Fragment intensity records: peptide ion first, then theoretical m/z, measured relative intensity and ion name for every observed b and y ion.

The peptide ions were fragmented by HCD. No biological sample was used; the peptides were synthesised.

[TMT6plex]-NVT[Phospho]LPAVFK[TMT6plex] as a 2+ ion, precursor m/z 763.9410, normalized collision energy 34
344.213: 470 b_1,
376.276: 310 y_1,
395.755: 10 y_5 2+,
443.282: 330 b_2,
523.344: 360 y_2,
622.413: 150 y_3,
624.296: 20 b_3,
693.450: 90 y_4,
737.380: 30 b_4,
790.502: 999 y_5,
903.586: 280 y_6

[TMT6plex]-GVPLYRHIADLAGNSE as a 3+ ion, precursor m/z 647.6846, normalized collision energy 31
148.060: 230 y_1,
235.092: 509 y_2,
287.192: 30 b_1,
349.135: 40 y_3,
386.260: 180 b_2,
406.157: 30 y_4,
458.284: 70 b_6 2+,
477.194: 20 y_5,
526.814: 110 b_7 2+,
583.356: 160 b_8 2+,
596.397: 30 b_4,
618.874: 130 b_9 2+,
676.388: 999 b_10 2+,
732.930: 440 b_11 2+,
759.460: 20 b_5,
768.448: 440 b_12 2+,
796.959: 360 b_13 2+,
853.981: 280 b_14 2+,
897.497: 20 b_15 2+

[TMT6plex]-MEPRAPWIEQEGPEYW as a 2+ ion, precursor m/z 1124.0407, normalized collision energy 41
205.097: 400 y_1,
361.211: 549 b_1,
368.160: 390 y_2,
490.253: 999 b_2,
497.203: 10 y_3,
587.306: 40 b_3,
594.256: 40 y_4,
605.834: 130 b_8 2+,
670.355: 430 b_9 2+,
734.384: 290 b_10 2+,
743.407: 220 b_4,
798.906: 230 b_11 2+,
814.444: 70 b_5,
827.416: 250 b_12 2+,
875.943: 50 b_13 2+,
940.464: 70 b_14 2+,
1097.576: 60 b_7,
1210.660: 40 b_8,
1339.703: 90 b_9,
1467.762: 20 b_10,
1596.804: 20 b_11

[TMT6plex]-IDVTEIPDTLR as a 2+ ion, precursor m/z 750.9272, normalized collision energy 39
175.119: 529 y_1,
288.203: 80 y_2,
343.254: 240 b_1,
389.251: 999 y_3,
458.281: 659 b_2,
504.278: 20 y_4,
557.350: 160 b_3,
601.330: 170 y_5,
658.397: 120 b_4,
714.414: 190 y_6,
787.440: 500 b_5,
843.457: 40 y_7,
900.524: 250 b_6,
944.505: 80 y_8,
1043.573: 200 y_9,
1112.604: 110 b_8,
1158.600: 150 y_10,
1213.651: 20 b_9,
1326.735: 30 b_10

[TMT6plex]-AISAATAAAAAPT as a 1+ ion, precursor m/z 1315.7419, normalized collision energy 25
217.118: 10 y_2,
301.207: 20 b_1,
414.291: 40 b_2,
501.323: 30 b_3,
572.361: 60 b_4,
643.398: 110 b_5,
744.445: 120 b_6,
815.482: 200 b_7,
886.520: 320 b_8,
957.557: 400 b_9,
1028.594: 589 b_10,
1099.631: 999 b_11

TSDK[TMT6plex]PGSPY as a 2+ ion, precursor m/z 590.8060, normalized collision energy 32
182.081: 30 y_1,
189.087: 20 b_2,
279.134: 999 y_2,
304.114: 10 b_3,
331.190: 10 b_4 2+,
366.166: 280 y_3,
379.716: 10 b_5 2+,
451.743: 60 b_7 2+,
500.269: 20 b_8 2+,
520.240: 160 y_5,
661.372: 470 b_4,
758.425: 20 b_5,
815.446: 100 b_6,
877.498: 50 y_6,
902.478: 599 b_7,
992.525: 40 y_7

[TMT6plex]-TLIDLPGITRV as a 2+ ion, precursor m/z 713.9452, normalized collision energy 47
274.187: 60 y_2,
331.218: 529 b_1,
375.235: 40 y_3,
444.302: 390 b_2,
488.319: 20 y_4,
545.341: 20 y_5,
557.386: 160 b_3,
642.393: 160 y_6,
655.406: 10 b_10 2+,
672.413: 999 b_4,
755.477: 450 y_7,
785.497: 200 b_5,
870.504: 30 y_8,
882.550: 20 b_6,
939.571: 70 b_7,
983.588: 20 y_9,
1096.672: 20 y_10